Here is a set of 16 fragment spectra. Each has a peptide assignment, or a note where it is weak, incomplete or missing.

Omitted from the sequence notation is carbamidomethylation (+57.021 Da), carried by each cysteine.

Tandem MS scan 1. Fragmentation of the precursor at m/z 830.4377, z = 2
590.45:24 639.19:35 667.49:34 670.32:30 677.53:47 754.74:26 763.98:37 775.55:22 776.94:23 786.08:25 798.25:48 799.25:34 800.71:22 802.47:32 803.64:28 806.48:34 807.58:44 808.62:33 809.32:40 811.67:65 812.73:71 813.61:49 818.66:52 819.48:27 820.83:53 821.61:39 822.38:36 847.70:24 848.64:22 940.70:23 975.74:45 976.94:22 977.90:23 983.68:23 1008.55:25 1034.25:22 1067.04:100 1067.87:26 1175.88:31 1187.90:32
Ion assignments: 590.45 is y6, 667.49 is b7-H2O, 677.53 is y7, 847.70 is y9, 975.74 is y10, 983.68 is b10, 1175.88 is y12
Shortlist:
  N(deam)GQIATVQGLSGTGSLR - 35%

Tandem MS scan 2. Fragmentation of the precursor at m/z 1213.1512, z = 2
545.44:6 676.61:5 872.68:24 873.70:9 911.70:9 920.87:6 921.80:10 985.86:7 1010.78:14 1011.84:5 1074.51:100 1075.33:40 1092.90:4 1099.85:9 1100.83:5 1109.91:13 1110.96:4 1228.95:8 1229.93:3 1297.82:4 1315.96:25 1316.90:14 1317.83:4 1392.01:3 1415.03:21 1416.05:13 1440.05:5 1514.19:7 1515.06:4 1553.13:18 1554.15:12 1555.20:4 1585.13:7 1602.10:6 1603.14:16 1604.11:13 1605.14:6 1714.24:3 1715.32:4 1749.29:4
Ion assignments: 545.44 is y5-H2O, 676.61 is y6, 872.68 is y8, 873.70 is y8 iso1, 911.70 is b9, 985.86 is y9, 1010.78 is b10, 1011.84 is b10 iso1, 1092.90 is b11-NH3, 1099.85 is y10, 1100.83 is y10 iso1, 1109.91 is b11, 1110.96 is b11 iso1, 1228.95 is y11, 1229.93 is y11 iso1, 1315.96 is y12, 1316.90 is y12 iso1, 1415.03 is y13, 1416.05 is y13 iso1, 1440.05 is b14, 1514.19 is y14, 1515.06 is y14 iso1, 1553.13 is b15, 1554.15 is b15 iso1, 1585.13 is y15, 1714.24 is y16, 1715.32 is y16 iso1, 1749.29 is b17
Shortlist:
  AIGDQILEAVVSENLPVLATDEK as its M+1 isotope - 45%
  VVGDQVLEAVVSENLPVLATDEK as its M+1 isotope - 45%
More than one sequence is compatible with the scan.

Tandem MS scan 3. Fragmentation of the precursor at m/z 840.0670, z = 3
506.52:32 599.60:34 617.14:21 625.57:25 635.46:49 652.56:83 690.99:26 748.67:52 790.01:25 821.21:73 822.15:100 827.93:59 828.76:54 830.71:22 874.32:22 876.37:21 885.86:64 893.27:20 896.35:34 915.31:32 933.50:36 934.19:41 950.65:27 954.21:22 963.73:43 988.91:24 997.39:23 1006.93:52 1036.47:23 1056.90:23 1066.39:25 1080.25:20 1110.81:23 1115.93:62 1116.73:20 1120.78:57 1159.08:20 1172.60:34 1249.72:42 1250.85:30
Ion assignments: 506.52 is y4, 599.60 is y10++, 625.57 is b12++, 635.46 is y5, 748.67 is y6, 885.86 is b17++, 950.65 is b9, 963.73 is y8, 1006.93 is b19++, 1080.25 is b20++, 1110.81 is y9, 1115.93 is b21++, 1120.78 is b11, 1249.72 is b12, 1250.85 is b12 iso1
Shortlist:
  LADEGFTSEAVEASM(ox)NTIEFALR as its M+1 isotope - 90%
Theoretical neutral mass: 2516.1741 Da; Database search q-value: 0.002; Order taken from the database: L1-E9, A10-V11, N16-T17, L22-R23

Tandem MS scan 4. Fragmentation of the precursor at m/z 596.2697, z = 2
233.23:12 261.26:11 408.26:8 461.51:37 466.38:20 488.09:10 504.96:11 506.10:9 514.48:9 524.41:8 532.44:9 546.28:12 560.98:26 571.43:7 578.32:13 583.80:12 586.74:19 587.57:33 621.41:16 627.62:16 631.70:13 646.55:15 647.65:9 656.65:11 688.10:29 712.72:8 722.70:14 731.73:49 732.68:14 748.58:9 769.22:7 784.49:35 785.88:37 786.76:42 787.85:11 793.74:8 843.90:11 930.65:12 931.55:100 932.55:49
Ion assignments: 233.23 is a2, 261.26 is b2, 408.26 is b3, 466.38 is y7++, 571.43 is b4, 587.57 is precursor-H2O++, 621.41 is y5, 784.49 is y6, 930.65 is b7, 931.55 is y7, 932.55 is y7 iso1
Shortlist:
  FLFYDEN(deam)SR - 95%
Theoretical neutral mass: 1190.5244 Da; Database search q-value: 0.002; Order taken from the database: F1-L2, D5-N7, S8-R9

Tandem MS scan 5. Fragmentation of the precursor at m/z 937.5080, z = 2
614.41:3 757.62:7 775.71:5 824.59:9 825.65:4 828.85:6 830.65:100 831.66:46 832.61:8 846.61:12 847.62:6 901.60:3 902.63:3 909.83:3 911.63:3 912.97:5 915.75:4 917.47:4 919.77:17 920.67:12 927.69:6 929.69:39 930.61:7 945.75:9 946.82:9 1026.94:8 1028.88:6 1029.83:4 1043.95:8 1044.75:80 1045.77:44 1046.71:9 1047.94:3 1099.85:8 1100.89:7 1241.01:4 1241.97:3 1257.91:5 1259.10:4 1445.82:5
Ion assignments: 757.62 is b7-H2O, 775.71 is b7, 830.65 is y8, 831.66 is y8 iso1, 846.61 is b8, 847.62 is b8 iso1, 911.63 is y9-H2O, 927.69 is b9-H2O, 929.69 is y9, 930.61 is y9 iso1, 945.75 is b9, 1028.88 is y10, 1029.83 is y10 iso1, 1044.75 is b10, 1045.77 is b10 iso1, 1099.85 is y11, 1100.89 is y11 iso1, 1241.01 is b12, 1241.97 is b12 iso1, 1257.91 is y13, 1259.10 is y13 iso1
Shortlist:
  EVQIFSAAVVPVGFNPIS - 90%
Theoretical neutral mass: 1872.9985 Da; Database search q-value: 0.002; Termini: one end was not made by the enzyme; Order taken from the database: E1-F5, S6-A7, P11-V12, G13-S18

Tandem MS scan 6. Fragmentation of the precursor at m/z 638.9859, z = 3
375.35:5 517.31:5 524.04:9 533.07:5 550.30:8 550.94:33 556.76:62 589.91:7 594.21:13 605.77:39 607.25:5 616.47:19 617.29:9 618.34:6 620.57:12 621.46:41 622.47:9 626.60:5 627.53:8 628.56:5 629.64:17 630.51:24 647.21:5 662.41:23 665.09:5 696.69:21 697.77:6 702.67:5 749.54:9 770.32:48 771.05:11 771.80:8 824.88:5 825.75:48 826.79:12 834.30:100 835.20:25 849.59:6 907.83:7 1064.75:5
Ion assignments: 375.35 is b3, 517.31 is y8++, 524.04 is b10-H2O++, 533.07 is b10++, 556.76 is y14+++, 621.46 is b5, 622.47 is b5 iso1, 647.21 is y11++, 696.69 is y12++, 770.32 is y13++, 824.88 is y14-H2O++, 834.30 is y14++, 849.59 is y6, 907.83 is y15++, 1064.75 is b10
Shortlist:
  VFQM(ox)VDGSLAFYNIHR as its M+2 isotope - 95%
Theoretical neutral mass: 1911.9302 Da; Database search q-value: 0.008; Order taken from the database: D6-S8, L9-A10, F11-R16

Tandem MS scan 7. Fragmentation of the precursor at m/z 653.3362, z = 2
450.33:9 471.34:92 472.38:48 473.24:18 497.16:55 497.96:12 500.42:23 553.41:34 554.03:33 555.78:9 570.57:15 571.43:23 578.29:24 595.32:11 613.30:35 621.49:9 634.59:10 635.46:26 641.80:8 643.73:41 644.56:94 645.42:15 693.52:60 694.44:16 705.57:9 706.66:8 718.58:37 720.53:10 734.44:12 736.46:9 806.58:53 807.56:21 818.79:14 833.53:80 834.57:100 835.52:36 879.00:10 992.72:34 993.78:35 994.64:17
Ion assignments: 450.33 is y3, 497.16 is y7++, 500.42 is b4, 553.41 is y8++, 578.29 is y4, 644.56 is precursor-H2O++, 693.52 is y5, 694.44 is y5 iso1, 806.58 is y6, 807.56 is y6 iso1, 992.72 is y7
Shortlist:
  SLLWIDQM(ox)QR - 99%
Theoretical neutral mass: 1304.6547 Da; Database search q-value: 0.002; Termini: one end was not made by the enzyme; Order taken from the database: S1-L2, M8-R10

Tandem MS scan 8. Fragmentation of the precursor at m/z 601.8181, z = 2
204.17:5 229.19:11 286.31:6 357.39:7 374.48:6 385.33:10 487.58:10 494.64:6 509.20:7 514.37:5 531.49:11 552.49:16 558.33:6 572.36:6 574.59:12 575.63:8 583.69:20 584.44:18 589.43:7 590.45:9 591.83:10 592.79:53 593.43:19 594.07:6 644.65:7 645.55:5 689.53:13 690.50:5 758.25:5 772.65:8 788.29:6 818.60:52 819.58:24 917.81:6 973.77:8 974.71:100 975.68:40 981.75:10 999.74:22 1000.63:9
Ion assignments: 204.17 is y2, 229.19 is b2, 286.31 is b3, 374.48 is y4, 385.33 is b4, 487.58 is y5, 514.37 is b5, 552.49 is y11++, 574.59 is y6, 592.79 is precursor-H2O++, 689.53 is y7, 690.50 is y7 iso1, 818.60 is y8, 819.58 is y8 iso1, 917.81 is y9, 974.71 is y10, 975.68 is y10 iso1, 981.75 is b10-H2O, 999.74 is b10, 1000.63 is b10 iso1
Shortlist:
  VEGVEDSIGIGK - 99%
Theoretical neutral mass: 1201.6190 Da; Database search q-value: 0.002; Termini: one end was not made by the enzyme; Order taken from the database: G9-I10, G11-K12

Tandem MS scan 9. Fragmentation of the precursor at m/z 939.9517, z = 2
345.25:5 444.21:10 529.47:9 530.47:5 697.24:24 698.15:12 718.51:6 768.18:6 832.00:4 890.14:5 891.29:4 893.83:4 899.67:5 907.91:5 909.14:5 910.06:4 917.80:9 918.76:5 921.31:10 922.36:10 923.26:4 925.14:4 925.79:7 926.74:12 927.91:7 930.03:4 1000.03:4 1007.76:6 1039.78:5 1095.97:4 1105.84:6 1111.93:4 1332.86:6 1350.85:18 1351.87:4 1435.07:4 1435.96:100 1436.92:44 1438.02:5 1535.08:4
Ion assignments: 345.25 is b3, 444.21 is b4, 529.47 is y5, 718.51 is y13++, 768.18 is y14++, 832.00 is y15++, 1007.76 is y9, 1105.84 is y10-NH3, 1332.86 is b12-H2O, 1350.85 is b12, 1351.87 is b12 iso1, 1435.96 is y13, 1436.92 is y13 iso1, 1535.08 is y14
Shortlist:
  SEQVPESDYTTLPN(deam)GLK - 70%

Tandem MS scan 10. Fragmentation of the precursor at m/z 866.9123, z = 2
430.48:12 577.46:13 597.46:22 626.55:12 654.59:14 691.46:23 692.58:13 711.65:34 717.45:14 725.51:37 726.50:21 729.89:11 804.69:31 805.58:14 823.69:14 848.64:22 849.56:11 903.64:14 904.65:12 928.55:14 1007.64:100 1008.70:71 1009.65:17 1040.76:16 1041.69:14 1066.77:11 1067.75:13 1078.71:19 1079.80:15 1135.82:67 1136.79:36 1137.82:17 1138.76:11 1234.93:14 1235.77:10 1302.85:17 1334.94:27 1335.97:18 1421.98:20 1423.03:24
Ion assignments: 430.48 is y4-H2O or b4-NH3, 577.46 is b5-NH3, 691.46 is y6, 692.58 is y6 iso1, 804.69 is y7, 805.58 is y7 iso1, 903.64 is y8, 1040.76 is b9, 1066.77 is y9
Shortlist:
  DALFM(ox)AYVIQDGESR as its M+2 isotope - 45%

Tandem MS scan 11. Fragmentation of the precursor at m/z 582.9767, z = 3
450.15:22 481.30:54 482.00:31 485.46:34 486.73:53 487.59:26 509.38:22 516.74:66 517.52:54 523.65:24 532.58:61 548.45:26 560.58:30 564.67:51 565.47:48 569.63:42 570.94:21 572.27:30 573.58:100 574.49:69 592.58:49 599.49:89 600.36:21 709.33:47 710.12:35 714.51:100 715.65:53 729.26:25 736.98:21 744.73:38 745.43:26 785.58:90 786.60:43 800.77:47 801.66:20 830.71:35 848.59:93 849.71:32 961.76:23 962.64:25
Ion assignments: 450.15 is y9++, 481.30 is b10++, 485.46 is b6, 523.65 is y10++, 599.49 is y6, 600.36 is y6 iso1, 714.51 is y7, 736.98 is y15-H2O++, 785.58 is y8, 786.60 is y8 iso1, 800.77 is b17++, 848.59 is b9, 849.71 is b9 iso1, 961.76 is b10
Shortlist:
  VGVTGASEFLADPNAGLK as its M+1 isotope - 90%
Theoretical neutral mass: 1744.8996 Da; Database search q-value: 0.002; Order taken from the database: V1-A6, S7-E8, P13-L17

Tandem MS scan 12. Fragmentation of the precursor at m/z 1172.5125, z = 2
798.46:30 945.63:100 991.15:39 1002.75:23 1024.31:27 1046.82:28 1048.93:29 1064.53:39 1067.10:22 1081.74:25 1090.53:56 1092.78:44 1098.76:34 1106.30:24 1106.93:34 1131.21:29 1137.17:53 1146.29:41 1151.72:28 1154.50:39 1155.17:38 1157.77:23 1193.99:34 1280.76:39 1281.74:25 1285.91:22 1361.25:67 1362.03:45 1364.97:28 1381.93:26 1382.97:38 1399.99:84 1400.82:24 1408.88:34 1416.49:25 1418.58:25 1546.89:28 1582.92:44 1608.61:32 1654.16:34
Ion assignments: 798.46 is y7, 945.63 is y8, 1046.82 is b10-H2O, 1092.78 is y9, 1151.72 is b11, 1280.76 is y11, 1281.74 is y11 iso1, 1381.93 is b13-H2O, 1399.99 is b13, 1400.82 is b13 iso1, 1408.88 is y12, 1546.89 is b14, 1582.92 is y14, 1654.16 is y15
Shortlist:
  NLVNSYASSQSTFFQDFGNAM(ox) - 80%

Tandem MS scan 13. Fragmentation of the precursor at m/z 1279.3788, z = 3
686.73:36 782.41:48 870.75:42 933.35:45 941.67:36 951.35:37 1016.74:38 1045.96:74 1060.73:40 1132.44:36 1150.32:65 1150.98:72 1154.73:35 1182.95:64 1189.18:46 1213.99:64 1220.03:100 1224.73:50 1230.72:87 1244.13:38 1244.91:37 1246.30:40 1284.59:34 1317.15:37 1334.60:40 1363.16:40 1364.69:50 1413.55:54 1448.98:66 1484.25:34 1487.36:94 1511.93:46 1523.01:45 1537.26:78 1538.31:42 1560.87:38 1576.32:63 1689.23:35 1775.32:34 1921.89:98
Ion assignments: 782.41 is y17++, 870.75 is y9, 941.67 is y10, 951.35 is b19++, 1016.74 is y22++, 1150.32 is y25++, 1182.95 is y13, 1224.73 is b12, 1363.16 is y29++ or b28++, 1576.32 is b33++
Shortlist:
  AWGGLLGFDHGIIQAPLGPDISGPALVAAVANAGAIGVLR as its M+1 isotope - 50%
  AWGGLLGFDHGIIQ(deam)APLGPDISGPALVAAVANAGAIGVLR - 5%
Deamidation and a 13C precursor both add about 1 Da.

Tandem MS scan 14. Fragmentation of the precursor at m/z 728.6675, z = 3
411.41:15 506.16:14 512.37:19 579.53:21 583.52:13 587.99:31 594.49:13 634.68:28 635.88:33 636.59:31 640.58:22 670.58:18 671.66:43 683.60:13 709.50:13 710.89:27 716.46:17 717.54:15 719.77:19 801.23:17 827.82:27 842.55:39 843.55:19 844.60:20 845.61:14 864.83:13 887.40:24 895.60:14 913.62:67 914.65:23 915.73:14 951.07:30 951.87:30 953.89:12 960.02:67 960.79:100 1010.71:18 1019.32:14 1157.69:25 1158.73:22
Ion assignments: 411.41 is y3, 512.37 is y4, 579.53 is b10++, 583.52 is y5, 635.88 is b11++, 670.58 is y6, 671.66 is b12++, 709.50 is y7-H2O, 801.23 is b15++, 827.82 is b16-H2O++, 842.55 is y8, 843.55 is y8 iso1, 895.60 is y9-H2O, 913.62 is y9, 914.65 is y9 iso1, 960.02 is y18++, 1010.71 is b9, 1019.32 is b19++, 1157.69 is b10, 1158.73 is b10 iso1
Shortlist:
  TYPEDSAVM(ox)FLADGSATYTK as its M+1 isotope - 90%
Theoretical neutral mass: 2181.9776 Da; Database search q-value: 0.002; Order taken from the database: T1-Y2, P3-M9, D13-G14, Y18-T19

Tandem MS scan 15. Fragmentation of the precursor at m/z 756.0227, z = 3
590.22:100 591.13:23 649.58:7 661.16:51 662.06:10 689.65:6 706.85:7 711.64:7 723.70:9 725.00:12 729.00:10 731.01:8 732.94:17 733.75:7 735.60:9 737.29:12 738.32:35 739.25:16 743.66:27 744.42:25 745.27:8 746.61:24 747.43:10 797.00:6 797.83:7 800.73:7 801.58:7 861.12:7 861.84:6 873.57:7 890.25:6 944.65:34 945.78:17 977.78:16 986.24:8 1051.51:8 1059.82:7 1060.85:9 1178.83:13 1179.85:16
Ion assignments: 661.16 is b13++, 689.65 is b14++, 732.94 is b15++, 743.66 is y6, 797.00 is b17++, 800.73 is y7, 861.12 is b18++, 873.57 is b9, 944.65 is y9, 945.78 is y9 iso1, 986.24 is b20++
Shortlist:
  KGSDVISGEFGNEGSGAQSYFK as its M+2 isotope - 90%
Theoretical neutral mass: 2263.0393 Da; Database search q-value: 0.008; Order taken from the database: K1-E9, F10-E13, S19-Y20, F21-K22

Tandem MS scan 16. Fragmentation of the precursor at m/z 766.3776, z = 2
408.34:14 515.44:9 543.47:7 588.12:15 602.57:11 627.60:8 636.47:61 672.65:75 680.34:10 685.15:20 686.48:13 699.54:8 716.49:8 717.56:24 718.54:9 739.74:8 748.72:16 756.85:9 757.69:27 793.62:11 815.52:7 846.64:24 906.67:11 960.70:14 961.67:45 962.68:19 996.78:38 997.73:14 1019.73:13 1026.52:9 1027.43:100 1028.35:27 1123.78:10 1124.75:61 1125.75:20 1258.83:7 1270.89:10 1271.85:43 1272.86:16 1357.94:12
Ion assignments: 408.34 is b3, 515.44 is y4, 543.47 is a4, 602.57 is y5, 627.60 is y10-H2O++, 636.47 is y10++, 686.48 is b5, 699.54 is y6-H2O, 717.56 is y6, 718.54 is y6 iso1, 757.69 is precursor-H2O++, 815.52 is b6, 846.64 is y7, 961.67 is y8, 962.68 is y8 iso1, 1124.75 is y9, 1125.75 is y9 iso1, 1258.83 is b10, 1271.85 is y10, 1272.86 is y10 iso1, 1357.94 is b11
Shortlist:
  FLFYDEN(deam)SQLVR - 95%
Theoretical neutral mass: 1530.7355 Da; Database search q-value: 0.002; Order taken from the database: F1-L2, Q9-L10

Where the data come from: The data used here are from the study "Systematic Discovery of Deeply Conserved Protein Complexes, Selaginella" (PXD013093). Sample organism: Selaginella moellendorffii. Digestion: trypsin. Source instrument: Orbitrap Fusion Lumos. Fragments were measured at unit resolution, so match them within 0.5 m/z.